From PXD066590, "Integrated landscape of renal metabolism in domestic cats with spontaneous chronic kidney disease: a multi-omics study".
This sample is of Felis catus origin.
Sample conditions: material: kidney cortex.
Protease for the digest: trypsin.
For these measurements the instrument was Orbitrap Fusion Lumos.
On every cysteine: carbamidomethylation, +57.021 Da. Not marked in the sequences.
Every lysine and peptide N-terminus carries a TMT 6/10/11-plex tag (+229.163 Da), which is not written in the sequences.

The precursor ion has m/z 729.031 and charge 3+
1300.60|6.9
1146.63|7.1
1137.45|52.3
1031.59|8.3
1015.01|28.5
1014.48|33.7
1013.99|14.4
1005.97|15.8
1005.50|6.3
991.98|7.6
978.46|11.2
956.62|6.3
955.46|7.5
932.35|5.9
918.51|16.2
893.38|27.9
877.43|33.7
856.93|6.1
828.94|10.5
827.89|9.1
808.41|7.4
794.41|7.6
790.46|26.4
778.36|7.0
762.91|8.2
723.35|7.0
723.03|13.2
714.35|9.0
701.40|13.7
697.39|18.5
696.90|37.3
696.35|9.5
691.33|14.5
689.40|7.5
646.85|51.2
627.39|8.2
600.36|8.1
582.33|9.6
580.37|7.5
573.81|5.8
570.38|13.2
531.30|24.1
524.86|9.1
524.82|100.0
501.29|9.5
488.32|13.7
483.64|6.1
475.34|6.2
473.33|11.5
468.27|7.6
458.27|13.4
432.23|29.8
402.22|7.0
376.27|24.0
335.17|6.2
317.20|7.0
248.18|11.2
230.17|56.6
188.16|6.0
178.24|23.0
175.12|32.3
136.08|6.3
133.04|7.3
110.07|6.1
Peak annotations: 175.12 y1, 488.32 y4, 468.27 y7^2, 524.82 y8^2, 582.33 y9^2, 646.85 y10^2, 827.89 y13^2, 877.43 y14^2, 317.20 b1, 432.23 b2, 531.30 b3, 691.33 b4, 778.36 b5, 893.38 b6, 1137.45 b8, 955.46 b14^2, 1005.97 b15^2, 627.39 y5-NH3, 790.46 y6-NH3, 918.51 y7-NH3, 1031.59 y8-NH3, 1146.63 y9-NH3, 573.81 y9-NH3^2, 723.03 parent-H2O^3, 723.35 parent-NH3^3, 133.04 immonium C(cam), 136.08 immonium Y, 230.17 intact tag
Candidate: SDVCSDEDLQYRLVTR
Estimated probability: 0.99
Calculated mass: 2184.0684 Da | Bonds covered: 12 of 15 | Residues whose order the peaks leave open: Q10-R12, L13-V14